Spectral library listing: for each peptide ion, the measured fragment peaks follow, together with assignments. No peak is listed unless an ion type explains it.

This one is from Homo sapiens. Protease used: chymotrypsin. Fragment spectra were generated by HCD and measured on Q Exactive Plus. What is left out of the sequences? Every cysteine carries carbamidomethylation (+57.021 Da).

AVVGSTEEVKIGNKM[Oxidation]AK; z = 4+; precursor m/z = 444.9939
102.0552 = 36 = imm(E)
117.0662 = 33 = GS-CO internal
129.1023 = 344 = y1-H2O
143.1179 = 999 = a2
145.0605 = 39 = GS internal
147.1127 = 37 = y1
157.0972 = 143 = VG internal
171.1127 = 393 = b2
189.0872 = 40 = ST internal
203.1016 = 31 = TE-CO internal
213.0871 = 31 = TE-H2O internal
218.1501 = 35 = y2
228.1705 = 36 = VK internal
231.0973 = 44 = TE internal
259.0920 = 32 = EE internal
360.1406 = 40 = TEE internal
365.1857 = 37 = y3
453.2668 = 42 = y8++
455.2457 = 42 = y12+++
502.7994 = 64 = y9++
503.2687 = 37 = y14+++
558.3167 = 65 = y10-H2O++
567.3197 = 125 = y10++
599.8441 = 38 = y11-CH4SO++
600.3482 = 87 = y6-CH4SO
607.3221 = 30 = y5
622.8351 = 38 = y11-H2O++
631.8441 = 140 = y11++
650.3691 = 52 = y12-CH4SO++
664.3445 = 112 = y6
682.3645 = 114 = y12++
693.8803 = 52 = y13-CH4SO++
713.4261 = 64 = y7-CH4SO
722.3934 = 175 = y14-CH4SO++
725.8818 = 108 = y13++
726.3838 = 109 = y13++ M+1
745.3854 = 73 = y14-H2O++
754.3922 = 383 = y14++
777.4291 = 109 = y7
841.5256 = 35 = y8-CH4SO
905.5219 = 74 = y8
Estimated confidence: almost certain